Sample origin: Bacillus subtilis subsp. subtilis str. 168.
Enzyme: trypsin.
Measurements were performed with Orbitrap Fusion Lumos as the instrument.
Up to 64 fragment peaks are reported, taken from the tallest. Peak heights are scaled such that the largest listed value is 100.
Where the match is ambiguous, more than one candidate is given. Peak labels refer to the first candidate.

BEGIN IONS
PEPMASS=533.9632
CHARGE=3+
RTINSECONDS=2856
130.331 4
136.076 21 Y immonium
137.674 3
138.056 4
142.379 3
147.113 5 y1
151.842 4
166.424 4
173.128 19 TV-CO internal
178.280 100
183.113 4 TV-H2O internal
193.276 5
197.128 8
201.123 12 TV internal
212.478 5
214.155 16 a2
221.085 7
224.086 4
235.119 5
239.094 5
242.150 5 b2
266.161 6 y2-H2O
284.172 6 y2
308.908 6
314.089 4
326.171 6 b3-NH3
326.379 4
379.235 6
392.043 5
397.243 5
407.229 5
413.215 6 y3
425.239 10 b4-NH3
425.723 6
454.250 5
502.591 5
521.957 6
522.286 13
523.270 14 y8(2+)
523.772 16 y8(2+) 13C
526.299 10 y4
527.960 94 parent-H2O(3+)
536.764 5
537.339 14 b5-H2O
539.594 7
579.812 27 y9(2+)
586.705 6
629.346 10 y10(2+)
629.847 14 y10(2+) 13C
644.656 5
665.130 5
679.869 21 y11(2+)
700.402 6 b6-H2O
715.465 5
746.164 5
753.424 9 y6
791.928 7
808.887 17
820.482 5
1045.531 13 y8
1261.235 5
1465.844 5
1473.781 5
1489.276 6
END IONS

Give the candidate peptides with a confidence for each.
#1 QLTVLYENILEHK (0.99)

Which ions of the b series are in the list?
b2.

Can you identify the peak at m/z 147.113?
At m/z 147.113 the ion is y1, which denotes the last residue (K), charge 1+.

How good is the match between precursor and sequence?
Since the calculated m/z is 533.9629, the error works out to +0.6 ppm.